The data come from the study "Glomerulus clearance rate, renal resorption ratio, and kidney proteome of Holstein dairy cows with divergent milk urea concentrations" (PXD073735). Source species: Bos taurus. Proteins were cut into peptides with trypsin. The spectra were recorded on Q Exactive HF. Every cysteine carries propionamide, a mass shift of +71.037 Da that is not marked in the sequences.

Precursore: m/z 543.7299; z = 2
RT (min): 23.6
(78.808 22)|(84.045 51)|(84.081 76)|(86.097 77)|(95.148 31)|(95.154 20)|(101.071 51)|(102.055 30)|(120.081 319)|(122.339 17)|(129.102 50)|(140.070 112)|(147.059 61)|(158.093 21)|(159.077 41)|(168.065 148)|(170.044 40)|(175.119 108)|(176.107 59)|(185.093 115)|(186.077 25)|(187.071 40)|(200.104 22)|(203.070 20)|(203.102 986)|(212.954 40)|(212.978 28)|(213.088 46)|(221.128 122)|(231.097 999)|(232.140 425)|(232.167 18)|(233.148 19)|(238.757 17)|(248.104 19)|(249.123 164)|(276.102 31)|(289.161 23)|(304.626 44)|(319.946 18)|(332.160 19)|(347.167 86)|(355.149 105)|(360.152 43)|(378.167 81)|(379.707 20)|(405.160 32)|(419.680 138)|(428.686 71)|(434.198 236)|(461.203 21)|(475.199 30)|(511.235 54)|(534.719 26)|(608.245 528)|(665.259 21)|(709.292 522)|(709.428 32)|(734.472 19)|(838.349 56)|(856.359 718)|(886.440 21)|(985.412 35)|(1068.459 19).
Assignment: TEQTYCDR (good)
Formula: C43H67N13O18S
Intensity explained: 45%
Backbone bonds with an ion: 3 of 7
Precursor neutral mass: 1085.445 Da
Ions assigned:
(78.808 22) unassigned|(84.045 51) imm(E-H2O)|(84.081 76) unassigned|(86.097 77) unassigned|(95.148 31) unassigned|(95.154 20) unassigned|(101.071 51) imm(Q)|(102.055 30) imm(E)|(120.081 319) unassigned|(122.339 17) unassigned|(129.102 50) unassigned|(140.070 112) unassigned|(147.059 61) unassigned|(158.093 21) y1-NH3|(159.077 41) unassigned|(168.065 148) unassigned|(170.044 40) unassigned|(175.119 108) y1|(176.107 59) unassigned|(185.093 115) unassigned|(186.077 25) unassigned|(187.071 40) unassigned|(200.104 22) unassigned|(203.070 20) unassigned|(203.102 986) a2|(212.954 40) unassigned|(212.978 28) unassigned|(213.088 46) b2-H2O|(221.128 122) unassigned|(231.097 999) b2|(232.140 425) unassigned|(232.167 18) unassigned|(233.148 19) unassigned|(238.757 17) unassigned|(248.104 19) unassigned|(249.123 164) unassigned|(276.102 31) unassigned|(289.161 23) unassigned|(304.626 44) unassigned|(319.946 18) unassigned|(332.160 19) unassigned|(347.167 86) unassigned|(355.149 105) unassigned|(360.152 43) unassigned|(378.167 81) unassigned|(379.707 20) unassigned|(405.160 32) unassigned|(419.680 138) y6-H2O++|(428.686 71) y6++|(434.198 236) unassigned|(461.203 21) unassigned|(475.199 30) unassigned|(511.235 54) unassigned|(534.719 26) parent-H2O++|(608.245 528) unassigned|(665.259 21) unassigned|(709.292 522) unassigned|(709.428 32) unassigned|(734.472 19) unassigned|(838.349 56) y6-H2O|(856.359 718) y6|(886.440 21) unassigned|(985.412 35) y7|(1068.459 19) unassigned.